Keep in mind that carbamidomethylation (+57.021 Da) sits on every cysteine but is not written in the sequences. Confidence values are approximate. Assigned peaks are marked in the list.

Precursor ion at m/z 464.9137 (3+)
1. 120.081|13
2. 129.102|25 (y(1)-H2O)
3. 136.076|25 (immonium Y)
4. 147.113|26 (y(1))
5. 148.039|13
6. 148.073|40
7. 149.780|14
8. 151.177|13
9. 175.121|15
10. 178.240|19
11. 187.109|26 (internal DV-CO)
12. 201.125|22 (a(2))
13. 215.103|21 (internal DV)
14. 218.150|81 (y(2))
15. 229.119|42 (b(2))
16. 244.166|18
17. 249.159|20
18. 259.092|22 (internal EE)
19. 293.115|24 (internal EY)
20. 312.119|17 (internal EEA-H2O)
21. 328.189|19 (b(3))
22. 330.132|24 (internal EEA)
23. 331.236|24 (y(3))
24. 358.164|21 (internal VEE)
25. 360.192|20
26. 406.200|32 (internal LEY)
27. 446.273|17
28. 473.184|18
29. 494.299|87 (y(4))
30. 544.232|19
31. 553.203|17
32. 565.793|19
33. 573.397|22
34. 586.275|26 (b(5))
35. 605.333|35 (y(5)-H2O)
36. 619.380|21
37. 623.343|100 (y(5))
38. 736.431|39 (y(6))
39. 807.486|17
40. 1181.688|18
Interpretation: LDVEEALEYLAK - 99%
Mods: none
Chemical formula: C63H101N13O22
Monoisotopic mass: 1391.7184 Da
Precursor mass error: +0.6 ppm
Bonds covered: 9 of 11
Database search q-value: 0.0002
From protein: Fructose-1,6-bisphosphatase isozyme 2 (fbp-1, G5EBJ7)
Residues: 327-338
Taxon: Caenorhabditis elegans

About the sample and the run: The sample analysed here came from Caenorhabditis elegans. Experimental condition: material: whole body; genotype: wild type; treatment: Escherichia coli OP50 (control); time: 12 h post L4 (young adult); medium: peptone-free medium plates. Digestion of the proteins employed trypsin. The measurements used Orbitrap Fusion Lumos as the mass spectrometer and HCD for fragmentation.